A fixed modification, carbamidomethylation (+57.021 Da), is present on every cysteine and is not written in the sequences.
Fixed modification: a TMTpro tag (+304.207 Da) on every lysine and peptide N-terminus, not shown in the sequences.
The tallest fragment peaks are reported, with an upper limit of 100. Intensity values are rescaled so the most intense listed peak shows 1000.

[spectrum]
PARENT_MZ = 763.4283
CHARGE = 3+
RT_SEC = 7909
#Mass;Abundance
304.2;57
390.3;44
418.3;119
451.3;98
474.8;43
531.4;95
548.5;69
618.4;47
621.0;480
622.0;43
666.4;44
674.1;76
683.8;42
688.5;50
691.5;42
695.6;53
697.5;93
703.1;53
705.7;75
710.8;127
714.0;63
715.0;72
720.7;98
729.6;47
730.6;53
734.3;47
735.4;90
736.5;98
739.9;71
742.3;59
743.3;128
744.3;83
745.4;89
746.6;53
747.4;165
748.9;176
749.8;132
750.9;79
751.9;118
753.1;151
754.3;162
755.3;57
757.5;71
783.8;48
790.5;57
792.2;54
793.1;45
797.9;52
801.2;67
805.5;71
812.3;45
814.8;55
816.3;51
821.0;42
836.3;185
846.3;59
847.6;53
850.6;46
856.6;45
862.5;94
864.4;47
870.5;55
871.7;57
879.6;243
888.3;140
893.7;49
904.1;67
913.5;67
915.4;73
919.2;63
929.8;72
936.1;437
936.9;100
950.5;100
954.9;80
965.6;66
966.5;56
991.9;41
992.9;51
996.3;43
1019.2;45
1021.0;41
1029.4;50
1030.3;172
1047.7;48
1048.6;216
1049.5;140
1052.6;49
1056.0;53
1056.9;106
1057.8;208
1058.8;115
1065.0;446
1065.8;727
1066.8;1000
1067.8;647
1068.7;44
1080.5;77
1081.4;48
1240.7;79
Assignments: 390.3: a1, 418.3: b1, 531.4: b2, 618.4: b3, 621.0: y8^2, 714.0: y10^2, 736.5: y3, 836.3: y12^2, 862.5: b5, 864.4: y4, 879.6: y13^2, 936.1: y14^2, 965.6: y5, 1048.6: b7, 1049.5: b7+i, 1052.6: y6, 1057.8: b14^2, 1240.7: y8
Possible identities:
1. ILSMLADSTSTQEKR | very strong
PTMs: only the fixed ones
Mass error: -3.1 ppm
Bonds covered: 10 of 14
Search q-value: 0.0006
From protein: Zinc finger protein 318 (ZNF318, Q5VUA4)
Protein's organism: Homo sapiens
Measured neutral mass: 2287.263 Da

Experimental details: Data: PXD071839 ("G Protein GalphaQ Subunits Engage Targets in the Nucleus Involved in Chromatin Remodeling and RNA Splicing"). Species: Homo sapiens. Sample details: strain: HEK293A; material: cells; extract: streptavidin pulldown of biotinylated proteins; multiplexed conditions: Galphaq(Q209L)-TurboID, Galphaq(wild type)-TurboID, TurboID-CaaX control. Digestion was done with trypsin. The mass spectrometer used was Orbitrap Fusion, with CID as the fragmentation method. Fragment m/z values are accurate only to about 0.5.